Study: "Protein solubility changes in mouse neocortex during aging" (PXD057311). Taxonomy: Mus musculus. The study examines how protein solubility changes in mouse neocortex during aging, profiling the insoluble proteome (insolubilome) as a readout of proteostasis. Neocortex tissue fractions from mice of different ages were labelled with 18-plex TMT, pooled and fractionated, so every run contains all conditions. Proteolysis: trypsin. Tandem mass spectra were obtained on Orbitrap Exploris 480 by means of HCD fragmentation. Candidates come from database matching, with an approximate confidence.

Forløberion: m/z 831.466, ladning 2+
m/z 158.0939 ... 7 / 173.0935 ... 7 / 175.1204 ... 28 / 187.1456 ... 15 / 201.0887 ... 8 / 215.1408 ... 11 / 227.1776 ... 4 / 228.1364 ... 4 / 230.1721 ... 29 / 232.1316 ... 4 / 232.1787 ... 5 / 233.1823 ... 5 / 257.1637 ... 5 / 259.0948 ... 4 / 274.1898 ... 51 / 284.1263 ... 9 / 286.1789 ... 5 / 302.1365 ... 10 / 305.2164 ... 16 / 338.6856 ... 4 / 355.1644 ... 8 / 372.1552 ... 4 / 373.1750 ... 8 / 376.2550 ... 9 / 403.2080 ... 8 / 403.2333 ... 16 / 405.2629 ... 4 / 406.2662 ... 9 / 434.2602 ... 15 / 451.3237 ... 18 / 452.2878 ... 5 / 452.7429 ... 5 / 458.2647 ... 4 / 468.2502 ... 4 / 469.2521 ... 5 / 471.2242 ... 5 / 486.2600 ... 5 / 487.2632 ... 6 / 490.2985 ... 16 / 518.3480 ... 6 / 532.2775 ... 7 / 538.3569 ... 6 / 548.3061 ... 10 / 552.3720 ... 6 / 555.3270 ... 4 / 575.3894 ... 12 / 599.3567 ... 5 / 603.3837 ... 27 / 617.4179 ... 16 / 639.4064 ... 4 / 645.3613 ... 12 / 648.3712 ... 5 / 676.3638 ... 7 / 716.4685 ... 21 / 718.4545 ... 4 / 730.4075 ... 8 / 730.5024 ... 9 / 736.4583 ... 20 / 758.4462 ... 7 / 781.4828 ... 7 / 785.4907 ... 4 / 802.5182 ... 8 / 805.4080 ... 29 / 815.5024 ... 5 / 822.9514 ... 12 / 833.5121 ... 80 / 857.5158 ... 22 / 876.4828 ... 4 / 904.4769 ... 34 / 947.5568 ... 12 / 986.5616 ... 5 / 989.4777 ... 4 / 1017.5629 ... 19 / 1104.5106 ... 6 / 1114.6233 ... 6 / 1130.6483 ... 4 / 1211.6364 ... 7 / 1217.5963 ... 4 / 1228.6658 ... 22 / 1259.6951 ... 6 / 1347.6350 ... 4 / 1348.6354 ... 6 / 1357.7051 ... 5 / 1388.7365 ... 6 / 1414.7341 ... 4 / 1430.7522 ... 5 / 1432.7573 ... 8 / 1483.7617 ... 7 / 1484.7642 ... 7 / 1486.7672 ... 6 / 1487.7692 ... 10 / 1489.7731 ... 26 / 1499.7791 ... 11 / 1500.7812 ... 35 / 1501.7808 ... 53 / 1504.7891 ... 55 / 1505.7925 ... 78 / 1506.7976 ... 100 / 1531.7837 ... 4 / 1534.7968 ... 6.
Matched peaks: y2 = 274.1898; b5 = 904.4769; b4 = 805.4080; y1 = 175.1204; y10 = 1228.6658; y7 = 857.5158; b6 = 1017.5629; y3 = 403.2333; whole tag = 305.2164; b1 = 434.2602; precursor-NH3++ = 822.9514; y5 = 645.3613; b2 = 548.3061; a1 = 406.2662; y1-NH3 = 158.0939; y4 = 532.2775; b3 = 676.3638; y6 = 758.4462; y10-NH3 = 1211.6364; y9 = 1114.6233; b9 = 1388.7365; b8 = 1259.6951; internal NQEV = 471.2242; a3 = 648.3712; y2-NH3 = 257.1637; y8 = 986.5616; a5 = 876.4828; internal NQE = 372.1552; b7 = 1130.6483
Peptide call: [TMTpro]-ENQEVILEEVR
Estimated confidence: very high
PTMs: a TMTpro tag on the N-terminus; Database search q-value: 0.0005; Protein's organism: Mus musculus; Observed mass: 1660.917 Da; Order not shown by the fragments: none